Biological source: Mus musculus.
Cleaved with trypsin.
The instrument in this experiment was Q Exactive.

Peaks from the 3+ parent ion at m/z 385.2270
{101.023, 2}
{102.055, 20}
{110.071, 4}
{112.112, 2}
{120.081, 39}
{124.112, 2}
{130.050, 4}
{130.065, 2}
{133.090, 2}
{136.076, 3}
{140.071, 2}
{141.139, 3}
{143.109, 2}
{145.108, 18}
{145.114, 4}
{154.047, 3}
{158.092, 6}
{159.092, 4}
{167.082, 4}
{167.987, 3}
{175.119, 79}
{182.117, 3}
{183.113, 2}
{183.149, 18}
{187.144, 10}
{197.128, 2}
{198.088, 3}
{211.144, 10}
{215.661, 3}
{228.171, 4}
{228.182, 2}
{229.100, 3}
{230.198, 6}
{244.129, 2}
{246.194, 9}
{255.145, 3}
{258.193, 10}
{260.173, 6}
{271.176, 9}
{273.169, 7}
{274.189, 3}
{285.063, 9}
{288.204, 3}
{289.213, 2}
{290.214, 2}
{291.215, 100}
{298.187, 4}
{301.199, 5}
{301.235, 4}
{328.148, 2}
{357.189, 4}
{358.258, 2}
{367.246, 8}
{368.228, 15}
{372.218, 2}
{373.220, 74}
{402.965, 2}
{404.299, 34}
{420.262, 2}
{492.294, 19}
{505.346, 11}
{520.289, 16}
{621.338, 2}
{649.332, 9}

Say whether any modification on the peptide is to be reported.
Yes, the peptide has an iTRAQ 4-plex tag on the N-terminus and an iTRAQ 4-plex tag on K7.

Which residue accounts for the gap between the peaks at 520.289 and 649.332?
The residue mass of glutamate (E) is 129.043, which matches the gap of 129.043.

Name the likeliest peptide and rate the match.
1. (+144.10)-LDFETLK(+144.10), fairly confident
2. (+144.10)-IDFETLK(+144.10), doubtful

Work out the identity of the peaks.
102.055 -> immonium E, 120.081 -> immonium F, 145.108 -> intact tag, 230.198 -> a1, 258.193 -> b1, 274.189 -> y1-NH3, 291.215 -> y1, 373.220 -> b2, 404.299 -> y2, 492.294 -> a3, 505.346 -> y3, 520.289 -> b3, 621.338 -> a4, 649.332 -> b4

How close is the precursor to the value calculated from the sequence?
Theory gives m/z 385.2284; the error is then -3.7 ppm.

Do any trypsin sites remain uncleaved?
The peptide contains none.

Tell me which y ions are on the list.
y1, y2 and y3.

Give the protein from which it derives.
Coiled-coil domain-containing protein 39 (Ccdc39, Q9D5Y1), residues 440 to 446; it is shared, with other genes numbering 4.